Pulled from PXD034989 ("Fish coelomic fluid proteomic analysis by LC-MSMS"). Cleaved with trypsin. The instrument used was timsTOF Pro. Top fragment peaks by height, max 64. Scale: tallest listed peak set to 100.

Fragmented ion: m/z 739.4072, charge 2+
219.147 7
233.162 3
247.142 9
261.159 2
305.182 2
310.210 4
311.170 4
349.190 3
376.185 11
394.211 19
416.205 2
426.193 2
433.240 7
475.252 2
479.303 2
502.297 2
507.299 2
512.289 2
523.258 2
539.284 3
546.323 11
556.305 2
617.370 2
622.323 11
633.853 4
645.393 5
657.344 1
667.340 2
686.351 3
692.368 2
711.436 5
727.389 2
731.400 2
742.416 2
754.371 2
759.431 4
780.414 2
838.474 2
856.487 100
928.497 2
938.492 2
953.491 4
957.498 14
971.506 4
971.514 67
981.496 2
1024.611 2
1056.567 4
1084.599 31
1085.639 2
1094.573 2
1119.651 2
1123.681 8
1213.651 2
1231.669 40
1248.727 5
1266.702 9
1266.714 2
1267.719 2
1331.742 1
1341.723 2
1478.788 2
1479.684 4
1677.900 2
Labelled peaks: 305.182 = y3, 433.240 = y4, 546.323 = y5, 645.393 = y6, 759.431 = y7, 856.487 = y8, 971.514 = y9, 1084.599 = y10, 1231.669 = y11, 247.142 = b2, 394.211 = b3, 507.299 = b4, 622.323 = b5, 742.416 = y7-NH3, 838.474 = y8-H2O, 1213.651 = y11-H2O, 219.147 = a2, 479.303 = a4, 233.162 = FI-CO internal, 261.159 = FI internal, 311.170 = PNV internal, 376.185 = FID internal, 475.252 = VFID internal
Proposed sequence: FVFIDPNVLQSAK
Confidence: 0.99
Modifications: none
Elemental formula: C70H108N16O19
Theoretical neutral mass: 1476.7977 Da
Mass error: +1.5 ppm
Share of listed intensity explained: 74%
Cleavages seen: 9 of 12
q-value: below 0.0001
Measured neutral mass: 1476.800 Da
Order not fixed by the main ion series: F1-V2, S11-K13